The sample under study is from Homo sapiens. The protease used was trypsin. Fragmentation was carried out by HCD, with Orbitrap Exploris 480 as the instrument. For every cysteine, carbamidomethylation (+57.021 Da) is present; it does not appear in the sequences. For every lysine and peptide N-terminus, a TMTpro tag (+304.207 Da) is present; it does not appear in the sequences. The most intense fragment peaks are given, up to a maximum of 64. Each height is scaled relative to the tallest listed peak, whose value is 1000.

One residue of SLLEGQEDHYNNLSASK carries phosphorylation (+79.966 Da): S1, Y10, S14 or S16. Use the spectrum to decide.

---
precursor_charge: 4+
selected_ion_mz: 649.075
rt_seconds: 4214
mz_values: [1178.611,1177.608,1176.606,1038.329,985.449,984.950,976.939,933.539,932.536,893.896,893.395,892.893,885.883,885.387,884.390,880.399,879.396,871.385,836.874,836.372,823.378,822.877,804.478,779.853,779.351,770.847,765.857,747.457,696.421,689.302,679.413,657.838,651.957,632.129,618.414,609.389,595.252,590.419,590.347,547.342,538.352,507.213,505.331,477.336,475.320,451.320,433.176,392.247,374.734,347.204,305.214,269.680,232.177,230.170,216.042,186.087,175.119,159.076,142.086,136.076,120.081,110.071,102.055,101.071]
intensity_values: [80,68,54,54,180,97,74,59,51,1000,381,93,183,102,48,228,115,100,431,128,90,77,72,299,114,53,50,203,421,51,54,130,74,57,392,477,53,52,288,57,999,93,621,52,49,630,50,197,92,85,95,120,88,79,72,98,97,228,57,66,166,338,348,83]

Result: site Y10, SLLEGQEDHY(ph)NNLSASK. Ion(s) y4 at 696.421 and b12^2+ at 892.893: match for Y10, no match for S14. On the basis of y2 at 538.352, y3 at 609.389 and y4 at 696.421, the site that fits is Y10, not S16. The signal assigned to b2 at 505.331, b3 at 618.414 and b4 at 747.457 is compatible with Y10 and not with S1.

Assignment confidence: 99%
Identified fragments: {"101.071": "imm(Q)", "102.055": "imm(E)", "110.071": "imm(H)", "136.076": "imm(Y)", "159.076": "internal-SA", "186.087": "internal-GQ", "216.042": "imm(Y(ph))", "269.680": "y2^2+", "305.214": "cleaved tag", "392.247": "b1", "451.320": "y1", "477.336": "a2", "505.331": "b2", "538.352": "y2", "590.419": "a3", "609.389": "y3", "618.414": "b3", "696.421": "y4", "747.457": "b4", "804.478": "b5", "892.893": "b12^2+", "932.536": "b6", "933.539": "b6 M+1", "1176.606": "b8", "1177.608": "b8 M+1", "1178.611": "b8 M+2"}